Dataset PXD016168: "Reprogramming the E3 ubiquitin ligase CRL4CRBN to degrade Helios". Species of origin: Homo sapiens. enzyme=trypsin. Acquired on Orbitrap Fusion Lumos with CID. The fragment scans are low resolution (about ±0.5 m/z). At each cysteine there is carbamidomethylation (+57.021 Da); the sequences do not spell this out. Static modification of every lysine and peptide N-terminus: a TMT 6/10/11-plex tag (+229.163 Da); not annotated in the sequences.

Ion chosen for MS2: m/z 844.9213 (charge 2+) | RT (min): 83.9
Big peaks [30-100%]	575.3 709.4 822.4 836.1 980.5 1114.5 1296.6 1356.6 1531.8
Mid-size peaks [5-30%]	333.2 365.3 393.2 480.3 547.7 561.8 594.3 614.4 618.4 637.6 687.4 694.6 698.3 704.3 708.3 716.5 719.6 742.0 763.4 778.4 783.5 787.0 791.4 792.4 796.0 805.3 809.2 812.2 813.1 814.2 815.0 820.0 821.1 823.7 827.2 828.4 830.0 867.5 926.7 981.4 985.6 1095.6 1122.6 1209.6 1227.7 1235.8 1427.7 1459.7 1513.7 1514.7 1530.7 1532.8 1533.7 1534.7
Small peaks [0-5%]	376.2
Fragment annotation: 333.2 [y3]; 575.3 [y5]; 704.3 [y6]; 867.5 [y7]; 980.5 [y8]; 1095.6 [y9]; 1209.6 [y10]; 1296.6 [y11]; 393.2 [b1]; 480.3 [b2]; 594.3 [b3]; 709.4 [b4]; 822.4 [b5]; 985.6 [b6]; 1114.5 [b7]; 1227.7 [b8]; 1356.6 [b9]; 1427.7 [b10]; 1514.7 [b11]; 687.4 [y6-NH3]; 805.3 [b5-NH3]; 365.3 [a1]; 836.1 [p-H2O 2+]; 981.4 [y8 M+1]
Proposed peptide: YSNDLYELQ[+0.9840]ASR, very high, 99%
PTMs: deamidation on Q9 | Error: +1.4 ppm | Matched intensity: 58% | Protein: Host cell factor 1 (HCFC1, P51610) | Protein's organism: Homo sapiens | Measured neutral mass: 1687.828 Da | Order not shown by the fragments: none